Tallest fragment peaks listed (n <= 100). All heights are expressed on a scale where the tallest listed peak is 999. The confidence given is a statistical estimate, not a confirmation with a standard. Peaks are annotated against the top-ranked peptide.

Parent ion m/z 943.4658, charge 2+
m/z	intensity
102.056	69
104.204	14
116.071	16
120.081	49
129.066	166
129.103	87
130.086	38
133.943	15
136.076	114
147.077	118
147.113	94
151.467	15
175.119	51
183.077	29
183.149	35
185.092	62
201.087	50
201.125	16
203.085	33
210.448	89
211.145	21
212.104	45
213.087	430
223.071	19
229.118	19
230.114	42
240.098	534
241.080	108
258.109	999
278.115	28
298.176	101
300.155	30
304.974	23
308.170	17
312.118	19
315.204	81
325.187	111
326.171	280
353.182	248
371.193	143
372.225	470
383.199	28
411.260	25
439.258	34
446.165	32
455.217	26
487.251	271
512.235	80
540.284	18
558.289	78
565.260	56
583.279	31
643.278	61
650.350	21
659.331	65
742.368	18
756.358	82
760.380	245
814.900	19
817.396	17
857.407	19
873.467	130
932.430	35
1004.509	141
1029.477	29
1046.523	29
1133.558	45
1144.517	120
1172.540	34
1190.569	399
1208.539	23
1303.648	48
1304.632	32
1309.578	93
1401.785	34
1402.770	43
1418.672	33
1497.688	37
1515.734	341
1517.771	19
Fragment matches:
147.113 y1 +K
315.204 y3 +PA
372.225 y4 +G
487.251 y5 +N[+0.9840]
558.289 y6 +A
659.331 y7 +T
760.380 y8 +T
873.467 y9 +I
1004.509 y10 +M
1133.558 y11 +E
1190.569 y12 +G
1303.648 y13 +I
1418.672 y14 +D
1515.734 y15 +P
258.109 b2 +EQ
371.193 b3 +L
583.279 b5 +PD
129.103 y1-H2O
130.086 y1-NH3
201.125 y2-NH3
298.176 y3-NH3
742.368 y8-H2O
240.098 b2-H2O
241.080 b2-NH3
353.182 b3-H2O
565.260 b5-H2O
1497.688 b14-NH3
102.056 a1
230.114 a2
183.149 internal LP-CO
185.092 internal PD-CO
211.145 internal LP
213.087 internal PD
229.118 internal DI
300.155 internal IGE
326.171 internal LPD
439.258 internal LPDI
512.235 internal PDIGE
643.278 internal PDIGEM
Proposed sequence: EQLPDIGEMITTAN[+0.9840]GPAK [almost certain]
Mods: deamidation on N14 | Precursor error: +1.7 ppm | Matched intensity: 77% | Bonds covered: 15 of 17 | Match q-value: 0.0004 | Protein: Stage 0 sporulation protein YaaT (yaaT, P37541) | Taxon: Bacillus subtilis | Order not shown by the fragments: E1-Q2, P16-A17

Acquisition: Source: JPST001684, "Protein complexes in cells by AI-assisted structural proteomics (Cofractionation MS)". The sample analysed here came from Bacillus subtilis subsp. subtilis str. 168. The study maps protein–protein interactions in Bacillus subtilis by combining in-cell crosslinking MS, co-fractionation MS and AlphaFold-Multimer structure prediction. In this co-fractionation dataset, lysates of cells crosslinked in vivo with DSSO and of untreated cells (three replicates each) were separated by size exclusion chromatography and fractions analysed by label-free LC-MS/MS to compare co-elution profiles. Sample conditions: strain: 168. Protease: trypsin. Instrument | Q Exactive.